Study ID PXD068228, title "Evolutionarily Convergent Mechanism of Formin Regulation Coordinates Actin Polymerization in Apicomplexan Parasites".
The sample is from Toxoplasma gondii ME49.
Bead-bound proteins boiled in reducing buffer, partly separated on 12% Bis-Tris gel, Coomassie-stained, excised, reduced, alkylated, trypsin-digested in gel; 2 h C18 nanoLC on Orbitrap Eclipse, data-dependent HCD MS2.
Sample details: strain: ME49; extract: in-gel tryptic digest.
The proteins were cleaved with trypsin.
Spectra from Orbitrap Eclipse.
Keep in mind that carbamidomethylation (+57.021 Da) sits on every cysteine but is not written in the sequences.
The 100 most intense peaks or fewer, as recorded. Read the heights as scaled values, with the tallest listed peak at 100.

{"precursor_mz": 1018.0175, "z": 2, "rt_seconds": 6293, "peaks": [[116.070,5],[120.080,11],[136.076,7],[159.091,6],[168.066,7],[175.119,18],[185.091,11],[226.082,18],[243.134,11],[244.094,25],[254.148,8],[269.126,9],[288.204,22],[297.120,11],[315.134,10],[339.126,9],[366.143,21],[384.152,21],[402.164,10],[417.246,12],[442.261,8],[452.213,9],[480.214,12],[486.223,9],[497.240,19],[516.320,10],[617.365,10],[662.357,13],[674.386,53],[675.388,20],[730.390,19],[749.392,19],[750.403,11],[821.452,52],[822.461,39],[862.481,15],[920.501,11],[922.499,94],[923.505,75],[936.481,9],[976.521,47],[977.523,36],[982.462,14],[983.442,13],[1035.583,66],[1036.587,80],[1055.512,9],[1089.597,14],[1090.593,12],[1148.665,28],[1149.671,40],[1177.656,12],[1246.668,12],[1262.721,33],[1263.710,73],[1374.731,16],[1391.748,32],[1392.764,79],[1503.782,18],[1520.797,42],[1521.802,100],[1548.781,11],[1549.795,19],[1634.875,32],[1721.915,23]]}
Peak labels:
mz,ion
175.12,y1
288.20,y2
417.25,y3
516.32,y4
617.37,y5
674.39,y6
821.45,y7
922.50,y8
1035.58,y9
1148.67,y10
1262.72,y11
1391.75,y12
1520.80,y13
244.09,b2
315.13,b3
402.16,b4
1374.73,y12-NH3
1503.78,y13-NH3
226.08,b2-H2O
297.12,b3-H2O
384.15,b4-H2O
497.24,b5-H2O
982.46,b9-H2O
983.44,b9-NH3
243.13,internal LE
486.22,internal LEEN
120.08,Imm-F
675.39,y6 isotope
822.46,y7 isotope
923.51,y8 isotope
1036.59,y9 isotope
Match: ENASLEENLLTFGTVELR (prob. 99%)
Chemical formula: C88H143N23O32 | Monoisotopic mass: 2034.0269 Da | Precursor mass error: -3.2 ppm | Bond coverage: 16 of 17 | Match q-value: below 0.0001 | Source protein: Uncharacterized protein (TGME49_230940, S8F2W9) | Protein positions: 574-591 | Organism: Toxoplasma gondii | Observed mass: 2034.020 Da | Stretches of unproven order: E1-N2